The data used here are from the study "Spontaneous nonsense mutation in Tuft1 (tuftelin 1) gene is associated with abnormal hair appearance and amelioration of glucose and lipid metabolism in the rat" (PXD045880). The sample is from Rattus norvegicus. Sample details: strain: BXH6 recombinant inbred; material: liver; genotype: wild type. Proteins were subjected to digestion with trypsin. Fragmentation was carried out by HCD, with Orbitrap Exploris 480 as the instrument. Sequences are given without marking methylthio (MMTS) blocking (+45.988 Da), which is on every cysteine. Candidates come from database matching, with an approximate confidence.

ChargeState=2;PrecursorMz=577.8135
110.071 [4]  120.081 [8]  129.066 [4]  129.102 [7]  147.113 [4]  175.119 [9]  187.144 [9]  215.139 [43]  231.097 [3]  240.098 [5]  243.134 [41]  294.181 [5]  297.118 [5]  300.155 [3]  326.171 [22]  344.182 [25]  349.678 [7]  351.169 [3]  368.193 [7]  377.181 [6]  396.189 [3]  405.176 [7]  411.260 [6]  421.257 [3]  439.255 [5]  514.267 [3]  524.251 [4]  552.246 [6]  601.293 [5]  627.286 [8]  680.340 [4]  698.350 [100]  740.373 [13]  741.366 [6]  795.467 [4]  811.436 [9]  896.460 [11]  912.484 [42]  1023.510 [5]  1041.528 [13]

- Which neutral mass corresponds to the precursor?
  The calculation (m/z − 1.00728) × 2 returns 1153.612 Da.

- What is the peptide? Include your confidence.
  1. IETIPSGYFK [99%]

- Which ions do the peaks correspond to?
  147.113,y1
294.181,y2
514.267,y4
601.293,y5
698.350,y6
349.678,y6++
811.436,y7
912.484,y8
1041.528,y9
243.134,b2
344.182,b3
129.102,y1-H2O
680.340,y6-H2O
1023.510,y9-H2O
326.171,b3-H2O
439.255,b4-H2O
215.139,a2
231.097,int. ET
405.176,int. PSGY
552.246,int. PSGYF
120.081,imm. F